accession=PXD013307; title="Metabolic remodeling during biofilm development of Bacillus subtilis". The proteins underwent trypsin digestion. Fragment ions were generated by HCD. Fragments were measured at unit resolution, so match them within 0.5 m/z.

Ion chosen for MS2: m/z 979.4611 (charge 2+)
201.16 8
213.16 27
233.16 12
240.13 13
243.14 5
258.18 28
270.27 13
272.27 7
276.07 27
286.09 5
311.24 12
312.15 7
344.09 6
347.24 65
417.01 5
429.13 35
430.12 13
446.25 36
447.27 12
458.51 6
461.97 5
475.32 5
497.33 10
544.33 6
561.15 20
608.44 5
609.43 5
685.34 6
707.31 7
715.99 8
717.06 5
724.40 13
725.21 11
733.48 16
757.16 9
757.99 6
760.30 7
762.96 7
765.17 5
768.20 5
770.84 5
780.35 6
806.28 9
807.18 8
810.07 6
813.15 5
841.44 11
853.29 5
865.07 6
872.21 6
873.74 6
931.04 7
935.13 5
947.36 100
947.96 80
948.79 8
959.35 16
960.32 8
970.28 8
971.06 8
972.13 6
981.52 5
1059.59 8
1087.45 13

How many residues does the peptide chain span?
A total of 16 residues.

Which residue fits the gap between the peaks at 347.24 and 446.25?
The gap amounts to 99.01; the matching residue is valine (V) at residue mass 99.07.

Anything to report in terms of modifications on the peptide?
Yes, the peptide carries carbamidomethylation on C5 and oxidation on M10.

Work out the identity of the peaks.
347.24 is y_3+ | 446.25 is y_4+ | 429.13 is y_4-NH3+ | 258.18 is y_2-H2O+ | 213.16 is b_2+ | 276.07 is y_2+ | 561.15 is y_5+ | 959.35 is b_8+ | 733.48 is b_6+ | 724.40 is y_6+ | 270.27 is b_3+ | 1087.45 is b_9+ | 430.12 is y_4-NH3+ 13C | 447.27 is y_4+ 13C | 806.28 is b_13++ | 757.16 is b_12++ | 1059.59 is a_9+ | 960.32 is b_8+ 13C | 707.31 is y_6-NH3+ | 853.29 is y_7-H2O+ | 981.52 is y_8-H2O+

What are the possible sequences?
VIGFC(cam)RPEQM(ox)YDVAEK
Assignment confidence: 99%

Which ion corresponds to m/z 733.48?
Ion: b_6+. m/z: 733.48. Corresponds to the first 6 residues (VIGFCR), charge 1+.